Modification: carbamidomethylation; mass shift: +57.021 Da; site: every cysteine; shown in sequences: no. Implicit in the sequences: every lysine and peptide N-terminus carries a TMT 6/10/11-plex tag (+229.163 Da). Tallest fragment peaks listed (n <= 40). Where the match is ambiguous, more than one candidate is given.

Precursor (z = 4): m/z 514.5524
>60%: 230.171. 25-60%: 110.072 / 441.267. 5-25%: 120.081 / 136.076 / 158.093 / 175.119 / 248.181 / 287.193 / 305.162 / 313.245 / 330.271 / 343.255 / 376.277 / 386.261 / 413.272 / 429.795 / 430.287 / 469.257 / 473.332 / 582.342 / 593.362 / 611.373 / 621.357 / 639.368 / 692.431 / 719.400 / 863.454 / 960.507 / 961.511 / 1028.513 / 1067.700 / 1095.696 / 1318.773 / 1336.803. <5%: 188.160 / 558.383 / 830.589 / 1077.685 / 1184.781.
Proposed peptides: {"GPGPTVKPSGHLFFR": "99%"}
Modified residues: only the fixed ones
Monoisotopic mass: 2054.1831 Da
Share of listed intensity explained: 74%
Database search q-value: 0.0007
Protein match: BRO1 domain-containing protein BROX (BROX, Q5VW32)
Position in protein: 296-310
Protein's organism: Homo sapiens
Neutral mass: 2054.180 Da
Peak annotations:
  110.072 Imm-H
  120.081 Imm-F
  158.093 y1-NH3
  175.119 y1
  230.171 tag ion
  287.193 b1
  305.162 y2-NH3
  413.272 a3
  441.267 b3
  469.257 y3
  558.383 internal-TVK
  582.342 y4
  611.373 a5
  621.357 b5-H2O
  639.368 b5
  719.400 y5
  863.454 y7
  960.507 y8
  1067.700 a7
  1077.685 b7-H2O
  1095.696 b7
  1336.803 b10

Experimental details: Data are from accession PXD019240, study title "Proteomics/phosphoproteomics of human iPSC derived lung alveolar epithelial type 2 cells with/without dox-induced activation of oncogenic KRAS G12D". The sample material stems from Homo sapiens. Experimental condition: strain: iPSC line with NKX2-1 GFP and SFTPC tdTomato reporters; material: iPSC-derived alveolar epithelial type 2 cells; genotype: doxycycline-inducible KRAS G12D in AAVS1; extract: whole proteome; tmt mix: doxycycline vs vehicle. Cleaved with trypsin. Run on Q Exactive HF-X. Processing: isotope clusters collapsed and converted to charge 1; other peaks left as measured.